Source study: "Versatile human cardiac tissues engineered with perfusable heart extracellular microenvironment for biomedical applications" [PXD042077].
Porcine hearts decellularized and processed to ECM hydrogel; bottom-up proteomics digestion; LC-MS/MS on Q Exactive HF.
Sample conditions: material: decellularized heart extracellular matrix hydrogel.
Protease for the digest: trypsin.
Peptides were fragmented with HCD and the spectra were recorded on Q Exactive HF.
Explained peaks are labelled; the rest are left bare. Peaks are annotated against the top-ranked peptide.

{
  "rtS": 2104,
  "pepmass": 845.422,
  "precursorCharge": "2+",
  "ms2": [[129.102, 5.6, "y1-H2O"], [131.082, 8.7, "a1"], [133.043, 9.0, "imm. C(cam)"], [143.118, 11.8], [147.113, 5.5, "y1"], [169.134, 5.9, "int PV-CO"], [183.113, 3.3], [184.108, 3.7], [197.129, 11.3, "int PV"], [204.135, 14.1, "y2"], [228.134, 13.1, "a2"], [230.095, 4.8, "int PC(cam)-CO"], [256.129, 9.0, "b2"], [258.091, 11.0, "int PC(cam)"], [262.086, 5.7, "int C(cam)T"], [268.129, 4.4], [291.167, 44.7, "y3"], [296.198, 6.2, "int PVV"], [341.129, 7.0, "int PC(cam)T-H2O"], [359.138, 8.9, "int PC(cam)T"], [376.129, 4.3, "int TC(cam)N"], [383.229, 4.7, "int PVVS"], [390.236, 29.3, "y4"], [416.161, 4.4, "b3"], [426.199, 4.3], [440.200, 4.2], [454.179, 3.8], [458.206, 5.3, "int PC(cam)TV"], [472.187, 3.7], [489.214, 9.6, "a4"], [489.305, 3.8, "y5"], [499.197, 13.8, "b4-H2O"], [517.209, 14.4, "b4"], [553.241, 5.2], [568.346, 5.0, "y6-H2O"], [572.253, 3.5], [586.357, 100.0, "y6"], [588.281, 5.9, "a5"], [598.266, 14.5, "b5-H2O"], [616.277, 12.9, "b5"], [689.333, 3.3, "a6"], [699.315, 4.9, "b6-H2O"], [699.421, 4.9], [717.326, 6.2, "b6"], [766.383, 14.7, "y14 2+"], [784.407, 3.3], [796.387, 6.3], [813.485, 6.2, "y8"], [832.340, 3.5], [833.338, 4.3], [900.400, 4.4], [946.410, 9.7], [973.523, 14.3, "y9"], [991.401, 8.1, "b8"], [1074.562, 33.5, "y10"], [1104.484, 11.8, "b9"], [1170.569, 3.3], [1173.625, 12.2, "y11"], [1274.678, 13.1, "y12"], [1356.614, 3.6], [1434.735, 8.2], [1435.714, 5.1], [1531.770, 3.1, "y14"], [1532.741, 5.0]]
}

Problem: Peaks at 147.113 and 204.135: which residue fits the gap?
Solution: Gap: 57.022 | Match: glycine (G) | Residue mass: 57.021

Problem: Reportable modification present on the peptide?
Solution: Yes, this peptide has carbamidomethylation on the N-terminus, carbamidomethylation on C3 and carbamidomethylation on C7.

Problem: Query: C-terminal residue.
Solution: K, lysine.

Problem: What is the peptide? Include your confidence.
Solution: (cam)-TPC(cam)TVTC(cam)NIPVVSGK, 0.90

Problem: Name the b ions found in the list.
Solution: b2, b3, b4, b5, b6, b8 and b9.